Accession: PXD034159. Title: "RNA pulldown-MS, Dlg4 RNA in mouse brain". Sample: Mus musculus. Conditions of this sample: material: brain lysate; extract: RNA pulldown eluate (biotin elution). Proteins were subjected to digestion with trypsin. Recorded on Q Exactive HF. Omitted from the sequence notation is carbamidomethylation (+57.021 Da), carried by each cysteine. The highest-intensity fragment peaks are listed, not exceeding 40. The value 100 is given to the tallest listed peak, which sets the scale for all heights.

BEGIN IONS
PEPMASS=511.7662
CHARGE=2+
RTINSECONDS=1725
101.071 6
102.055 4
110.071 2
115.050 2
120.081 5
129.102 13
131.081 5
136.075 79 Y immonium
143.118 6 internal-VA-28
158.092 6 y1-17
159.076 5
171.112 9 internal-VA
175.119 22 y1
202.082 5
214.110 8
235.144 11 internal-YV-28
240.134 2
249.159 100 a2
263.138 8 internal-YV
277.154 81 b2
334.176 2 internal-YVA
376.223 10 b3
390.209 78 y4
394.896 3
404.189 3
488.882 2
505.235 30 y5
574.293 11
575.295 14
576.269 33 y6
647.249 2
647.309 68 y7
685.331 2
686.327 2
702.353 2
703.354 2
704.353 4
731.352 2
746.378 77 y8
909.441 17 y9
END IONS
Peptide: IYVAAN(+0.98)SGAR
Confidence: very high
PTMs: deamidation on N6; Chemical formula: C44H71N13O15; Calculated mass: 1021.5193 Da; Precursor error: -1.4 ppm; Backbone bonds with an ion: 7 of 9; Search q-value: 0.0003; From protein: Acetyl-CoA carboxylase 1 (Acaca, Q5SWU9); Protein positions: 1713-1722; Measured neutral mass: 1021.518 Da; Residues whose order the peaks leave open: S7-A9